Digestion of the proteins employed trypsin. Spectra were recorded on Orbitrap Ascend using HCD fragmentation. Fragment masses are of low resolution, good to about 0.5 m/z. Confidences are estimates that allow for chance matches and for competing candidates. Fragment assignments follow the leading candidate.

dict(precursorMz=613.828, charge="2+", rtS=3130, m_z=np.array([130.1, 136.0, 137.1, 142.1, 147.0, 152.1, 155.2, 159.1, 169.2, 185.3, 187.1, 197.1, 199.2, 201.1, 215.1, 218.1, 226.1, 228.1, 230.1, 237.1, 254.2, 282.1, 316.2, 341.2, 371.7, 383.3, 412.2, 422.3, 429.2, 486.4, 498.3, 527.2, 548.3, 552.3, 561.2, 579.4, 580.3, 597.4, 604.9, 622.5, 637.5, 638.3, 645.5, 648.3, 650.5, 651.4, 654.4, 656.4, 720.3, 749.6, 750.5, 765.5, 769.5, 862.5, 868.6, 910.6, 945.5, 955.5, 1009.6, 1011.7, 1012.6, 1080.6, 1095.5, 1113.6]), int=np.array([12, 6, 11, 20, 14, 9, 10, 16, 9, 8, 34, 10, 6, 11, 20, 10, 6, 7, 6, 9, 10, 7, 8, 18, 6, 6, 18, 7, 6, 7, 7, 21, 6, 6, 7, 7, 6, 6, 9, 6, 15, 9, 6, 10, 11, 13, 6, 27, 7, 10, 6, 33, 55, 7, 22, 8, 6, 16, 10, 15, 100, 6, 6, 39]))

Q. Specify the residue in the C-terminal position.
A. Lysine (K)

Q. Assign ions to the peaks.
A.
y1-H2O 137.1
y1 155.2
immonium W 159.1
a2 187.1
b2-H2O 197.1
b2 215.1
b3-H2O 254.2
y2 or b4-H2O 341.2
y3 412.2
y4 527.2
y10-H2O++ 548.3
prec-H2O++ 604.9
y5 656.4
y6 769.5
y7 868.6
y8 955.5
y9 1012.6
y10-H2O 1095.5
y10 1113.6

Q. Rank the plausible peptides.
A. LTGSVLEDAWK[+8.0142], very strong, 99%

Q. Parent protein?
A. Polyadenylate-binding protein-interacting protein 1 (PAIP1, Q9H074), residues 325 to 335.

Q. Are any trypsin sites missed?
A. No missed cleavages.